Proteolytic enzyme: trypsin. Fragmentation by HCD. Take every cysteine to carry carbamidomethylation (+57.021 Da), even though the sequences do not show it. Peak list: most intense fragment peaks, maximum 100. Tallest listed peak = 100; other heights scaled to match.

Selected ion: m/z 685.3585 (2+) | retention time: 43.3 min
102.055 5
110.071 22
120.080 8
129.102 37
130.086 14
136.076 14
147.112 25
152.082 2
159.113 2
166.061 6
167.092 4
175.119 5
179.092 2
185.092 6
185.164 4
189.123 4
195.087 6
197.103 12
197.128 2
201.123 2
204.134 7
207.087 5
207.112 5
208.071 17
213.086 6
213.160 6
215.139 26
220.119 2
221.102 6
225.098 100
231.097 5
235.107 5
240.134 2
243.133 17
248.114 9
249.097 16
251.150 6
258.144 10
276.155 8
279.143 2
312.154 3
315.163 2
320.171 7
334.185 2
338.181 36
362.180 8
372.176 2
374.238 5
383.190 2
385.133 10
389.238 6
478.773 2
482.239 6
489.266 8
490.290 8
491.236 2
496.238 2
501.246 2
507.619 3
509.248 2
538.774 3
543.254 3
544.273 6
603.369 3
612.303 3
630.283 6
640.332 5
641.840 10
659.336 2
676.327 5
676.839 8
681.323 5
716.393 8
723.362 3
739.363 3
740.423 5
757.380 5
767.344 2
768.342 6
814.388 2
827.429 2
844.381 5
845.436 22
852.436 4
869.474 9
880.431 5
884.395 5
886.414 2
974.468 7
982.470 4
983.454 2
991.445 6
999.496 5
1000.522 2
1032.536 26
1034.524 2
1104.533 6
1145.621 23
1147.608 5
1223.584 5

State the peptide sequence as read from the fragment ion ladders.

The neutral mass of the precursor (m/z 685.3585, 2+) is 1368.702 Da.

y ions, from the C-terminus, starting at water plus a proton (19.018):
y1 147.112: +128.094 = K
y2 276.155: +129.043 = E
y3 389.238: +113.083 = L/I
y4 490.290: +101.052 = T
y5 603.369: +113.079 = L/I
y6 740.423: +137.054 = H
y7 869.474: +129.051 = E
y8 1032.536: +163.062 = Y
y9 1145.621: +113.085 = L/I
Interval from the last y ion to the full peptide (MH+): 224.09 = a gap that could be H + S

b ions in order from the N-terminus, measured from a proton (1.007):
b2 225.098: +224.091 = a gap that could be H + S
b3 338.181: +113.083 = L/I
b4 501.246: +163.065 = Y
b5 630.283: +129.037 = E
b6 767.344: +137.061 = H
b7 880.431: +113.087 = L/I

Reading, N- to C-terminus: (224.091 Da)LYEHLTLEK (unresolved stretches are given as masses). L is written for L/I.

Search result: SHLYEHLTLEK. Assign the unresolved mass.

SH weighs 224.091, for the gap of 224.091.
The peptide's calculated mass is 1368.704 Da.

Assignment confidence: 0.99
Fragment matches: 225.098 (b2); 129.102 (y1-H2O); 338.181 (b3); 215.139 (internal LT); 1032.536 (y8); 147.112 (y1); 1145.621 (y9); 110.071 (imm. H); 243.133 (internal LE); 136.076 (imm. Y); 130.086 (y1-NH3); 197.103 (a2); 258.144 (y2-H2O); 641.840 (y10^2+); 869.474 (y7); 490.290 (y4); 676.839 (parent-NH3^2+); 276.155 (y2); 320.171 (b3-H2O); 630.283 (b5); 482.239 (b8-H2O^2+); 389.238 (y3); 251.150 (internal HL); 740.423 (y6); 102.055 (imm. E); 207.087 (b2-H2O); 880.431 (b7); 1223.584 (b10); 852.436 (y7-NH3); 538.774 (b9-H2O^2+); 612.303 (b10^2+); 543.254 (internal HLYE); 603.369 (y5); 767.344 (b6); 501.246 (b4); 491.236 (b8^2+); 197.128 (internal LT-H2O)